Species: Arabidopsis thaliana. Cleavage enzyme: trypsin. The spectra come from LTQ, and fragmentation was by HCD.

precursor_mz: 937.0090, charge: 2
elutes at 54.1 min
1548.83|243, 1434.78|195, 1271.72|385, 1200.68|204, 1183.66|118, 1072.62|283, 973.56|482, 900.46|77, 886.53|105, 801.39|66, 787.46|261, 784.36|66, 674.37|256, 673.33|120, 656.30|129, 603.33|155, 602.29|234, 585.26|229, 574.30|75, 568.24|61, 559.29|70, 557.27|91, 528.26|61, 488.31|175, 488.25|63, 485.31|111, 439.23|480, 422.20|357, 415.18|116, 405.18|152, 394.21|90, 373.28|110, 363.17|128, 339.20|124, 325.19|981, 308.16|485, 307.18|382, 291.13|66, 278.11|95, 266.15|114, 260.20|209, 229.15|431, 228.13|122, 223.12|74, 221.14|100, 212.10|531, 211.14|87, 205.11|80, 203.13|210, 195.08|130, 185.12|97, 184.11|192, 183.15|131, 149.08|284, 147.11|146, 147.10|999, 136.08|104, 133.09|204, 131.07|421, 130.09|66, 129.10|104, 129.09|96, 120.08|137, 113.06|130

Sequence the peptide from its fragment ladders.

In neutral form, the 2+ precursor at m/z 937.0090 has a mass of 1872.003 Da.

y ladder, starting at 19.018 for water plus a proton, read from the C-terminus:
y1 147.11: +128.09 = K
y2 260.20: +113.09 = L/I
y3 373.28: +113.08 = L/I
y4 488.31: +115.03 = D
y5 603.33: +115.02 = D
y6 674.37: +71.04 = A
y7 787.46: +113.09 = L/I
y8 886.53: +99.07 = V
y9 973.56: +87.03 = S
y10 1072.62: +99.06 = V
y11 1200.68: +128.06 = Q
y12 1271.72: +71.04 = A
y13 1434.78: +163.06 = Y
y14 1548.83: +114.05 = N
Step from the last y ion to MH+: 324.18 = a stretch of undetermined residues

Here is the b series, read from the N-terminus and starting from a proton (1.007):
b2 212.10: +211.09 = perhaps N + P (order unknown)
b3 325.19: +113.09 = L/I
b4 439.23: +114.04 = N
b5 602.29: +163.06 = Y
b6 673.33: +71.04 = A
b7 801.39: +128.06 = Q
b8 900.46: +99.07 = V

These steps get as far as [211.09 Da]LNYAQVSVLADDLLK, leaving the gaps open. Mass does not tell L from I, so L stands for either.

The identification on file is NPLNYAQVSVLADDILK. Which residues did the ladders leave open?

NP weighs 211.096, for the gap of 211.09.
Total: 1871.999 Da calculated, 1872.003 Da from the precursor.

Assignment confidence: 0.99
Interpreted peaks: 147.11 y1, 260.20 y2, 373.28 y3, 488.31 y4, 603.33 y5, 674.37 y6, 787.46 y7, 886.53 y8, 973.56 y9, 1072.62 y10, 1200.68 y11, 1271.72 y12, 1434.78 y13, 1548.83 y14, 212.10 b2, 325.19 b3, 439.23 b4, 602.29 b5, 673.33 b6, 801.39 b7, 900.46 b8, 129.10 y1-H2O, 130.09 y1-NH3, 1183.66 y11-NH3, 195.08 b2-NH3, 307.18 b3-H2O, 308.16 b3-NH3, 422.20 b4-NH3, 585.26 b5-NH3, 656.30 b6-NH3, 784.36 b7-NH3, 184.11 a2, 574.30 a5, 183.15 internal PL-CO, 211.14 internal PL, 228.13 internal LN, 278.11 internal NY, 363.17 internal YAQ, 415.18 internal LADD, 559.29 internal PLNYA, 136.08 Y immonium